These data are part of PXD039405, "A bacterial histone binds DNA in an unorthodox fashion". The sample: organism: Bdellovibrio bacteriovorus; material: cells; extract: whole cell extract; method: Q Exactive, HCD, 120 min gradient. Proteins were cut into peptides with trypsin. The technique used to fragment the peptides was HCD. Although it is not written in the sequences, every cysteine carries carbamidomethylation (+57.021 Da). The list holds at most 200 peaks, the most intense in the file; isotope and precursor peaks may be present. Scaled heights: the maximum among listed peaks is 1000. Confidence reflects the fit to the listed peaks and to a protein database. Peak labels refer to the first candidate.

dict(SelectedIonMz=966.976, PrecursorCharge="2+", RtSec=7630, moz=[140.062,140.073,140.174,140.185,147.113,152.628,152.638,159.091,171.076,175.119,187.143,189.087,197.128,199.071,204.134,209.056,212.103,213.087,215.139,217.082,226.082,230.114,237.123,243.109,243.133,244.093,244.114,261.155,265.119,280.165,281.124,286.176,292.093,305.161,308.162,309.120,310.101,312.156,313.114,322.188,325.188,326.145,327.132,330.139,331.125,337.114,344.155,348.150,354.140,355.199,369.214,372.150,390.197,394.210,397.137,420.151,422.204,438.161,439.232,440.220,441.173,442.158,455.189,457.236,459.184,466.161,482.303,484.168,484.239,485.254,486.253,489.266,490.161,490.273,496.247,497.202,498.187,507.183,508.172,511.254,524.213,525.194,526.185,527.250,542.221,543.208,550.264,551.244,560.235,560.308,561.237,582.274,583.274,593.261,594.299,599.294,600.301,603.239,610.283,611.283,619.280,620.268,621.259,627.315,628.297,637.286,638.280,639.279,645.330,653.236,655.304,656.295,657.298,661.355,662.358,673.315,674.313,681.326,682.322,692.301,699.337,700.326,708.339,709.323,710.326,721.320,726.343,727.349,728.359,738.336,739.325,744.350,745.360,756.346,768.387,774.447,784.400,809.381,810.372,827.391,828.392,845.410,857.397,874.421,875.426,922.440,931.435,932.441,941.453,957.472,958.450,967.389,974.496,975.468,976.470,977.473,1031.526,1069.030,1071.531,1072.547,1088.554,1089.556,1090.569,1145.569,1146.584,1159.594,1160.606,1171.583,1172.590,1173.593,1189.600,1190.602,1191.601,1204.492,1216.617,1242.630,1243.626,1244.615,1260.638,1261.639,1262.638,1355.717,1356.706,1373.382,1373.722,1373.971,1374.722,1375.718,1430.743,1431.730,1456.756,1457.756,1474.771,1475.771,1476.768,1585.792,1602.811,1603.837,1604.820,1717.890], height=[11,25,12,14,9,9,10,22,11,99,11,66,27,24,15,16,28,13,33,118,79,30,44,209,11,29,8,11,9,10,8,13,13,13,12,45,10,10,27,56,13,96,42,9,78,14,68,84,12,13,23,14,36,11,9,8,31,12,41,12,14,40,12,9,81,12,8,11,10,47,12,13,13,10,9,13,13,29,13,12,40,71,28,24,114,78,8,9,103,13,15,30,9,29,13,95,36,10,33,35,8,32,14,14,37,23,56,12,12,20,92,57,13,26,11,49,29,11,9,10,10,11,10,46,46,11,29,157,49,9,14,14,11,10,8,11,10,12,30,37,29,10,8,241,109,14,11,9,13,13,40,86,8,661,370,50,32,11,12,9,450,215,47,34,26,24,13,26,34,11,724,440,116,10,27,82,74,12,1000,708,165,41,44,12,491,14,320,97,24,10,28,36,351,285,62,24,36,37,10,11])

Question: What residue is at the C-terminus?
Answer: R, that is, arginine.

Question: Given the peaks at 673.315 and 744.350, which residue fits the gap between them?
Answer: Subtraction gives 71.035, which matches the residue mass of alanine (A) (71.037).

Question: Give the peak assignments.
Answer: 175.119 is y1, 322.188 is y2, 485.254 is y3, 599.294 is y4, 727.349 is y5, 874.421 is y6, 975.468 is y7, 1088.554 is y8, 1189.600 is y9, 1260.638 is y10, 1373.722 is y11, 1474.771 is y12, 217.082 is b2, 331.125 is b3, 459.184 is b4, 560.235 is b5, 673.315 is b6, 744.350 is b7, 305.161 is y2-NH3, 710.326 is y5-NH3, 857.397 is y6-NH3, 1071.531 is y8-NH3, 1171.583 is y9-H2O, 1242.630 is y10-H2O, 1355.717 is y11-H2O, 1356.706 is y11-NH3, 1456.756 is y12-H2O, 1585.792 is y13-NH3, 199.071 is b2-H2O, 313.114 is b3-H2O, 441.173 is b4-H2O, 442.158 is b4-NH3, 542.221 is b5-H2O, 543.208 is b5-NH3, 655.304 is b6-H2O, 656.295 is b6-NH3, 726.343 is b7-H2O, 827.391 is b8-H2O, 941.453 is b9-NH3, 189.087 is a2, 187.143 is internal-TL-CO, 197.128 is internal-TL-H2O, 212.103 is internal-QT-H2O, 215.139 is internal-TL, 226.082 is internal-EN-H2O, 230.114 is internal-QT, 243.109 is internal-NQ, 244.093 is internal-EN, 286.176 is internal-TLA, 326.145 is internal-NQT-H2O, 344.155 is internal-NQT, 354.140 is internal-ENQ-H2O, 372.150 is internal-ENQ, 244.114 is internal-NQ isotope, 486.253 is y3 isotope, 561.237 is b5 isotope, 600.301 is y4 isotope, 657.298 is b6-NH3 isotope, 674.313 is b6 isotope, 728.359 is y5 isotope, 828.392 is b8-H2O isotope, 875.426 is y6 isotope, 976.470 is y7 isotope, 977.473 is y7 2nd isotope, 1089.556 is y8 isotope, 1172.590 is y9-H2O isotope, 1173.593 is y9-H2O 2nd isotope, 1190.602 is y9 isotope, 1191.601 is y9 2nd isotope, 1243.626 is y10-H2O isotope, 1261.639 is y10 isotope, 1262.638 is y10 2nd isotope, 1374.722 is y11 isotope, 1375.718 is y11 2nd isotope, 1457.756 is y12-H2O isotope, 1475.771 is y12 isotope, 1476.768 is y12 2nd isotope

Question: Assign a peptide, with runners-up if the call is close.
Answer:
1. SENQTLATITFQNYFR - 0.99

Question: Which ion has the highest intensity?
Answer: Peak at m/z 1260.638, assigned y10: the last 10 residues (ATITFQNYFR), charge 1+.

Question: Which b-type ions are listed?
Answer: b2, b3, b4, b5, b6 and b7.

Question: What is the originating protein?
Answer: Protein translocase subunit SecA (secA, Q6MR29, Bdellovibrio bacteriovorus), residues 349 to 364.

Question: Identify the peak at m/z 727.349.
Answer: mz=727.349; ion=y5; description=the last 5 residues (QNYFR), charge 1+